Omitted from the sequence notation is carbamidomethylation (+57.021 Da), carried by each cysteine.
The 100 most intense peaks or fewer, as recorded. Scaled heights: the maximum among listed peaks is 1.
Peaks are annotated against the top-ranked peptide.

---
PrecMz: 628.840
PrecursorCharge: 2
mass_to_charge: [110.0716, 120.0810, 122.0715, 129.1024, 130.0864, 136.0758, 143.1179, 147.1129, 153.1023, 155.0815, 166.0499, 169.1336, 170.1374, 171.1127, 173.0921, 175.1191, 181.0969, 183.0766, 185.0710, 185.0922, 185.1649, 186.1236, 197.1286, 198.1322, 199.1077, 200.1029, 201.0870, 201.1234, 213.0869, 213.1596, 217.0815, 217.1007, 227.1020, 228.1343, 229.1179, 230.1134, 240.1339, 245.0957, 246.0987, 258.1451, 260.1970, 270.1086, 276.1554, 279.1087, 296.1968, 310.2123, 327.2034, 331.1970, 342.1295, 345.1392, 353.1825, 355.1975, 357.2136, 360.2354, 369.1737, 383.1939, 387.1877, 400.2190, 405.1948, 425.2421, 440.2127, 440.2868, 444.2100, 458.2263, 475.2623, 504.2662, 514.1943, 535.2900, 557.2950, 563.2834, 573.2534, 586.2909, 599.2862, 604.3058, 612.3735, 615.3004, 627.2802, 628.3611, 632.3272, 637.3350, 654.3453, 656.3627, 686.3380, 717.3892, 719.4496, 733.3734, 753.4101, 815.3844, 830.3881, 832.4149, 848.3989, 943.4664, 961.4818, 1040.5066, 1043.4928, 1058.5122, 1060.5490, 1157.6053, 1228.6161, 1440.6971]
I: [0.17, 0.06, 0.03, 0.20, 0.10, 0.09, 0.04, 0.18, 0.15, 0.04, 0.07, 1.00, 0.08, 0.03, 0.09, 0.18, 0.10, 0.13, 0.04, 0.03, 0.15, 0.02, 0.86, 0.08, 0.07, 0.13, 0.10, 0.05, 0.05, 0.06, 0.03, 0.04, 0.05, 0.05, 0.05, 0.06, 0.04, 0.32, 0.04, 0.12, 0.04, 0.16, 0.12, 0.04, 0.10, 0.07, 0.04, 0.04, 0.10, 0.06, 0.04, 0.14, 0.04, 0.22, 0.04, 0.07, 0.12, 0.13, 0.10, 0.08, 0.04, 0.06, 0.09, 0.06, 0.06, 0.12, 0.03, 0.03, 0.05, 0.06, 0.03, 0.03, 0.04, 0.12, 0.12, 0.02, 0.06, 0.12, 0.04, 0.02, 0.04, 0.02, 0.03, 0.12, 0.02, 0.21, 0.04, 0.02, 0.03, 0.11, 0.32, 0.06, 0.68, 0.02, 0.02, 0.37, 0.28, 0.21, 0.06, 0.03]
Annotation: a(2) at 169.1336 | b(2) at 197.1286 | y(8) at 961.4818 | y(7) at 848.3989 | y(9) at 1060.5490 | y(6) at 733.3734 | y(10) at 1157.6053 | y(1)-H2O at 129.1024 | y(1) at 147.1129 | internal VI-CO at 185.1649 | y(3)-H2O at 387.1877 | y(2)-H2O at 258.1451 | y(4) at 504.2662 | y(2) at 276.1554 | b(3) at 296.1968 | y(1)-NH3 at 130.0864 | y(3) at 405.1948 | internal DTQV at 444.2100 | internal PVID at 425.2421 | b(2) iso1 at 198.1322 | a(2) iso1 at 170.1374 | internal PVI at 310.2123 | internal IDTQ at 458.2263 | internal VI at 213.1596 | internal DTQ at 345.1392 | y(8)-H2O at 943.4664 | internal TQ at 230.1134 | internal QV at 228.1343 | internal ID at 229.1179 | internal ID-CO at 201.1234 | y(5) at 632.3272 | b(7) at 753.4101 | internal PVIDTQ at 654.3453 | y(7)-H2O at 830.3881 | internal DT at 217.0815 | y(5)-NH3 at 615.3004
Proposed sequence: VPVIDTQVEEK (confidence 0.99)
Modifications: none; Formula: C55H93N13O20; Explained intensity: 55%; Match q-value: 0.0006; Order taken from the database: none

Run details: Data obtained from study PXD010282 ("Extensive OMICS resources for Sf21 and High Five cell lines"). The study covers Spodoptera frugiperda and Trichoplusia ni. Experimental condition: strain: Sf21; material: cells; extract: tryptic peptides, high pH reversed-phase prefractionated; method: MaxQuant Andromeda peak list, HCD FTMS. Digestion protease: trypsin. Fragment m/z values are singly charged equivalents where a charge could be assigned, and as recorded otherwise.